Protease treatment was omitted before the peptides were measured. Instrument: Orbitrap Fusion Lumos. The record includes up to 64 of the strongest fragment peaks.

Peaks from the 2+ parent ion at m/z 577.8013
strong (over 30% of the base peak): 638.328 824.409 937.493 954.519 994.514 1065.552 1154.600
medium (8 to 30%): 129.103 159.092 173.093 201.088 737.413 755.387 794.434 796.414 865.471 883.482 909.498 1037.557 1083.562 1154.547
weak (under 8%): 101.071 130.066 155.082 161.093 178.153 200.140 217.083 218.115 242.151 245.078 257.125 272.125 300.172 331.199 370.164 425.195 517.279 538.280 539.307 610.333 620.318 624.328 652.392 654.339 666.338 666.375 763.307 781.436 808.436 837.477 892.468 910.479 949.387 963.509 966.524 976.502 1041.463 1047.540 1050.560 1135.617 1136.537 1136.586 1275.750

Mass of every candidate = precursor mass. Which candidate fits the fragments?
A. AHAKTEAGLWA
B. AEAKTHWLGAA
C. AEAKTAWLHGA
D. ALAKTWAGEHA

Candidate B. b and y ions matched to peaks: 4 for A, 16 for B, 8 for C and 2 for D.

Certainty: very high, 99%
Labelled peaks: Imm-W 159.092; y2 161.093; a2 173.093; int(AK) 200.140; b2 201.088; y3 218.115; int(LGA) 242.151; b3 272.125; int(WL) 300.172; y4 331.199; int(THW) 425.195; y5 517.279; int(THWL) 538.280; a6 610.333; b6-H2O 620.318; b6 638.328; y6 654.339; y7 755.387; a7 796.414; b7 824.409; y8-H2O 865.471; y8 883.482; a8 909.498; b8 937.493; y9 954.519; a9 966.524; b9-H2O 976.502; b9 994.514; a10 1037.557; b10-H2O 1047.540; b10 1065.552; y10 1083.562; parent 1154.600